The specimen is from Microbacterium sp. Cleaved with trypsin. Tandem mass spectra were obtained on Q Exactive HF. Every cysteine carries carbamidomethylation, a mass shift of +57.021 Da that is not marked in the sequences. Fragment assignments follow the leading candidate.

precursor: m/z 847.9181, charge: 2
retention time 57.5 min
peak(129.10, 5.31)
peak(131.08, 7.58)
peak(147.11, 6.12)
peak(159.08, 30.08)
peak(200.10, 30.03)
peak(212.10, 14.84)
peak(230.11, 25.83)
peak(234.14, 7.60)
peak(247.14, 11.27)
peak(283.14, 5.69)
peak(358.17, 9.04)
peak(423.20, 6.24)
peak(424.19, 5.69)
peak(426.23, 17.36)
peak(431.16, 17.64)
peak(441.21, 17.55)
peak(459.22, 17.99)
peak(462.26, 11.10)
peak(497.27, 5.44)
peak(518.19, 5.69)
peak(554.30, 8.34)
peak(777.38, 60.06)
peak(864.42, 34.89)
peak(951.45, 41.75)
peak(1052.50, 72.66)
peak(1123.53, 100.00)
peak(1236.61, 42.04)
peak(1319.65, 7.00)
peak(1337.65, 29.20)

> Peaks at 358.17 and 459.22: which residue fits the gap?
Observed difference: 101.05. Matching residue: threonine (T). Residue mass: 101.05.

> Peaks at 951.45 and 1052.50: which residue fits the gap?
Difference 101.05, in line with threonine (T) (residue mass 101.05).

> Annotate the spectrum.
  147.11 y(1) +K
  234.14 y(2) +S
  462.26 y(4) +DI
  777.38 y(7) +PSM
  864.42 y(8) +S
  951.45 y(9) +S
  1052.50 y(10) +T
  1123.53 y(11) +A
  1236.61 y(12) +L
  1337.65 y(13) +T
  159.08 b(2) +SA
  230.11 b(3) +A
  358.17 b(4) +Q
  459.22 b(5) +T
  129.10 y(1)-18
  1319.65 y(13)-18
  212.10 b(3)-18
  441.21 b(5)-18
  554.30 b(6)-18
  131.08 a(2)
  200.10 int(AQ)
  431.16 int(PSMD)

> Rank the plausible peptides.
SAAQTLATSSPSMDISK, probability 0.99

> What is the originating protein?
Threonine synthase (thrC, A0A4Y4B651, Microbacterium maritypicum), residues 299 to 315 (not unique: other genes encoding it, 1).

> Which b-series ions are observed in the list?
b2, b3, b4 and b5.

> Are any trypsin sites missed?
No missed cleavages.